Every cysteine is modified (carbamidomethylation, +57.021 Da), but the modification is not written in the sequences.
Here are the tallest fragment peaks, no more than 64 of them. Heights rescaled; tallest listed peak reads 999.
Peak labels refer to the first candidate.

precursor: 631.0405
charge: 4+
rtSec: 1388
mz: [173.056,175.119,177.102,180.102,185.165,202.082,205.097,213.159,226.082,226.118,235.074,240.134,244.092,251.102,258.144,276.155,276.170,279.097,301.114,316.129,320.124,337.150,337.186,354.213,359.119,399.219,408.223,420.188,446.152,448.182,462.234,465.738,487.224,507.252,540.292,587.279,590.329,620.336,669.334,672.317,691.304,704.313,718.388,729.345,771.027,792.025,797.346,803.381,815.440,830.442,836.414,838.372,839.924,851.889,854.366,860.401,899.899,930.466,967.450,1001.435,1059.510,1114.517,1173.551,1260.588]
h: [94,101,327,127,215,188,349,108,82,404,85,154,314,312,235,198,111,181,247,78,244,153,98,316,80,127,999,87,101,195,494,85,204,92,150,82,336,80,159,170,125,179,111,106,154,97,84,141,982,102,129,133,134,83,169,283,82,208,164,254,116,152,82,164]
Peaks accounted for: y2 276.155 | y3 462.234 | y4 590.329 | y5 718.388 | y5+++ 240.134 | y6 815.440 | y6++ 408.223 | y7 930.466 | y7++ 465.738 | y8 1059.510 | y9 1173.551 | y9++ 587.279 | y10 1260.588 | y11++ 704.313 | y14++ 899.899 | y19+++ 792.025 | b2 205.097 | b3 320.124 | b4 448.182 | b7 838.372 | b8 1001.435 | b9 1114.517 | y2-H2O 258.144 | y6-H2O++ 399.219 | y11-CH4SO++ 672.317 | a2 177.102 | a4 420.188 | internal GD 173.056 | internal SN 202.082 | internal PQ 226.118 | internal M[+15.9949]S 235.074 | internal DQ 244.092 | internal DY-CO 251.102 | internal FK 276.170 | internal DY 279.097 | internal GDQ 301.114 | internal WE 316.129 | internal PQK 354.213 | internal NED 359.119 | internal SNED 446.152 | internal PQKW 540.292 | internal PQKWE 669.334
Proposed peptide: FGDQFKDYLM[+15.9949]SNEDPQKWEK
Reliability: almost certain
Also possible: none close
Modifications: oxidation on M10; Theoretical neutral mass: 2520.1267 Da; Error: +2.4 ppm; Intensity explained: 76%; Species: Thermoclostridium stercorarium; Order taken from the database: F5-K6, E19-K20

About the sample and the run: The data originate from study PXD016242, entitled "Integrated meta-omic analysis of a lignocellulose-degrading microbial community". Sample conditions: organism: SEM1b microbial consortium (Ruminiclostridium thermocellum, Coprothermobacter proteolyticus, Methanothermobacter thermautotrophicus and others); material: cells from culture; medium: spruce cellulose medium; time: 18 h. Protease for the digest: trypsin. Mass spectrometer Q Exactive, fragmentation HCD.